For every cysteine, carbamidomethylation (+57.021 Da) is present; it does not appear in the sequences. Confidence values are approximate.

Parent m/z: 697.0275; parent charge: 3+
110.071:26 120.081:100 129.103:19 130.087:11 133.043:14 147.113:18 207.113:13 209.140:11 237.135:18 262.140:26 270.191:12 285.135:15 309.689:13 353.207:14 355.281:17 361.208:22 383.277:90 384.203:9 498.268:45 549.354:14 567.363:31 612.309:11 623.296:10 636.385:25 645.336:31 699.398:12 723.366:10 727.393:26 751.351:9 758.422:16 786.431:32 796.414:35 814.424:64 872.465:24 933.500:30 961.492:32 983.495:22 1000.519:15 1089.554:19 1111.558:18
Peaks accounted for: y(1)+ at 147.11, y(2)+ at 262.14, y(3)+ at 361.21, y(4)+ at 498.27, y(5)+ at 645.34, y(6)+ at 758.42, y(7)+ at 872.47, y(8)+ at 1000.52, b(2)+ at 270.19, b(3)+ at 383.28, b(5)+ at 567.36, b(6)+ at 727.39, b(7)+ at 814.42, b(8)+ at 961.49, b(9)+ at 1089.55, b(13)++ at 796.41, y(1)-H2O+ at 129.10, y(1)-NH3+ at 130.09, y(8)-NH3+ at 983.50, y(9)-NH3+ at 1111.56, b(5)-H2O+ at 549.35, a(3)+ at 355.28, a(6)+ at 699.40, a(7)+ at 786.43, a(8)+ at 933.50, internal HV-CO at 209.14, internal HV at 237.14, internal FH at 285.14, internal FHV at 384.20, H immonium at 110.07, F immonium at 120.08, C(cam) immonium at 133.04
Proposed peptides:
1) RLLPSCSFQQNLFHVDK (confidence 99%)
Modifications: only the fixed ones
Elemental formula: C93H145N27O26S
Calculated monoisotopic mass: 2088.0575 Da
Precursor error: +1.5 ppm
Cleavages seen: 14 of 16
Neutral mass: 2088.061 Da

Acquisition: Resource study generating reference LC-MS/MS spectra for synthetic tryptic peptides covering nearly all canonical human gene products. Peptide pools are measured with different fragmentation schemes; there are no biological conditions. Precursor fragmentation: HCD. Source: synthetic peptides.